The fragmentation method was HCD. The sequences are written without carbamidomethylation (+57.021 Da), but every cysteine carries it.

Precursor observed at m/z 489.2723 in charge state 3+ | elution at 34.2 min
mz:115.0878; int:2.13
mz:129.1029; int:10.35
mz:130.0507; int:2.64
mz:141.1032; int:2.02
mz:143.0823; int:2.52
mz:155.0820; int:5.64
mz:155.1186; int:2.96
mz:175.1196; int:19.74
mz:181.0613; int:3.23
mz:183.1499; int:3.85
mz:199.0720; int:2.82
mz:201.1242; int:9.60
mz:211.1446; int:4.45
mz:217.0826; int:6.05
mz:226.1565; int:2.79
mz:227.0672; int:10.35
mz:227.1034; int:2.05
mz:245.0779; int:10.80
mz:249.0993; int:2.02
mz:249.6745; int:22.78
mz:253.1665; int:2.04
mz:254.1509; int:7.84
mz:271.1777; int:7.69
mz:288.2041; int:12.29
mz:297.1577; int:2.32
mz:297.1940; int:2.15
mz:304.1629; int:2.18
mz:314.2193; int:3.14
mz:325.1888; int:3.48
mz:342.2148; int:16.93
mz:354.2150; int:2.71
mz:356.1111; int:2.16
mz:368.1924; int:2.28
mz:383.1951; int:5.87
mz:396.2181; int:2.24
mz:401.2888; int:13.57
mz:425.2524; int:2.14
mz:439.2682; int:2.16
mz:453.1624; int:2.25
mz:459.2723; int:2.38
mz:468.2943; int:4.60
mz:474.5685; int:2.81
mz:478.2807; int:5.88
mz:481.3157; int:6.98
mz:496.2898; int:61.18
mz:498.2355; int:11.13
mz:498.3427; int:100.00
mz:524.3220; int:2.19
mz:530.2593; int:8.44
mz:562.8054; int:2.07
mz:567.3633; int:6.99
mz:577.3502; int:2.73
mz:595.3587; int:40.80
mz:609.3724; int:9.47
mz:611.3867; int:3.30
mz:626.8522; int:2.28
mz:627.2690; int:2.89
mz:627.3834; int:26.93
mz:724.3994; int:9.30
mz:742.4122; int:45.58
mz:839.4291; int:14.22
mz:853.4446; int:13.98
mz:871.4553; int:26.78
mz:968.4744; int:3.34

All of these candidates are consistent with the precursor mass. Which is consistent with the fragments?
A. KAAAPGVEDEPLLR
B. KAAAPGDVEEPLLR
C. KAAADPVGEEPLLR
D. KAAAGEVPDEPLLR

A - KAAAPGVEDEPLLR. How many b and y ions match? 17 for A, 13 for B, 11 for C and 13 for D.

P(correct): 99%
Assigned peaks:
ion	m/z
y1	175.1196
y2	288.2041
y3	401.2888
y4	498.3427
y4++	249.6745
y5	627.3834
y6	742.4122
y7	871.4553
y10++	562.8054
b3	271.1777
b4	342.2148
b5	439.2682
b6	496.2898
b7	595.3587
b8	724.3994
b9	839.4291
b10	968.4744
y4-NH3	481.3157
y5-H2O	609.3724
y7-H2O	853.4446
b3-H2O	253.1665
b3-NH3	254.1509
b4-NH3	325.1888
b6-H2O	478.2807
b7-H2O	577.3502
a4	314.2193
a6	468.2943
a7	567.3633
int. AA-CO	115.0878
int. AA	143.0823
int. PG	155.0820
int. PL-CO	183.1499
int. PL	211.1446
int. ED-CO	217.0826
int. ED-H2O	227.0672
int. EP	227.1034
int. ED	245.0779
int. AAPG	297.1577
int. PGVE	383.1951
int. PGVEDE	627.2690